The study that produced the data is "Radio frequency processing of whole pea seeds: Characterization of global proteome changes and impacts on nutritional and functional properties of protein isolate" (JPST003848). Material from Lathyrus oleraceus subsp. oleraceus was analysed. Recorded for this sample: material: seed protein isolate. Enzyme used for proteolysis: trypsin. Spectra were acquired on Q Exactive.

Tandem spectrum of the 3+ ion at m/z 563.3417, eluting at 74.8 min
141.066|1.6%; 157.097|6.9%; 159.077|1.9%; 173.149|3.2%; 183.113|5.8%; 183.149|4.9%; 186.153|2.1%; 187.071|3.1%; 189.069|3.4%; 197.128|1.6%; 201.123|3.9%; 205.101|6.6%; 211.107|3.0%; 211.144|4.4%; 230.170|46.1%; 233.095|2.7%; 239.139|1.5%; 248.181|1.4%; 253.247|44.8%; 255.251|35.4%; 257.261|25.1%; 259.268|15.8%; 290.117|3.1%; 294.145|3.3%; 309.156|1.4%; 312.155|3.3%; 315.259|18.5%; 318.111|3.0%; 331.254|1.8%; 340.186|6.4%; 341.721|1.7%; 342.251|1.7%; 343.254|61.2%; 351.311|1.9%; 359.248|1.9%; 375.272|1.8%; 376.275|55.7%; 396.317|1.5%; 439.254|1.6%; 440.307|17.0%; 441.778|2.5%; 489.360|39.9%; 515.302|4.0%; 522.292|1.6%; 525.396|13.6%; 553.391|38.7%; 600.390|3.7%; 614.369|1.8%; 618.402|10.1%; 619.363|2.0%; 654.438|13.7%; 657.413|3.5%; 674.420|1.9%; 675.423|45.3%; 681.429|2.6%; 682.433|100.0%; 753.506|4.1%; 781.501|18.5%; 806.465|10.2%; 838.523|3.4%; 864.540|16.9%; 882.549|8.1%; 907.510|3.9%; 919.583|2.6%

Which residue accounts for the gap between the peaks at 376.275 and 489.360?
The residue mass of leucine or isoleucine (L/I) is 113.084, which matches the gap of 113.085.

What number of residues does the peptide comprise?
Its length is 11 residues.

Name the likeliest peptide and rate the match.
(+229.16)-LPIEVTMGELK(+229.16)
ID confidence: 99%

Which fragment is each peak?
159.077 int GE-28, 183.113 int VT-18, 183.149 int PI-28, 187.071 int GE, 189.069 int MG, 201.123 int VT, 205.101 int TM-28, 211.144 int PI, 230.170 cleaved tag, 233.095 int TM, 290.117 int TMG, 315.259 a1, 318.111 int MGE, 340.186 int PIE, 343.254 b1, 359.248 y1-17, 376.275 y1, 439.254 int PIEV, 440.307 b2, 489.360 y2, 525.396 a3, 553.391 b3, 600.390 y3-18, 618.402 y3, 654.438 a4, 657.413 y4-18, 675.423 y4, 682.433 b4, 753.506 a5, 781.501 b5, 806.465 y5, 864.540 b6-18, 882.549 b6, 907.510 y6

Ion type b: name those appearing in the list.
b1, b2, b3, b4, b5 and b6.

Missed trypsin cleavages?
None.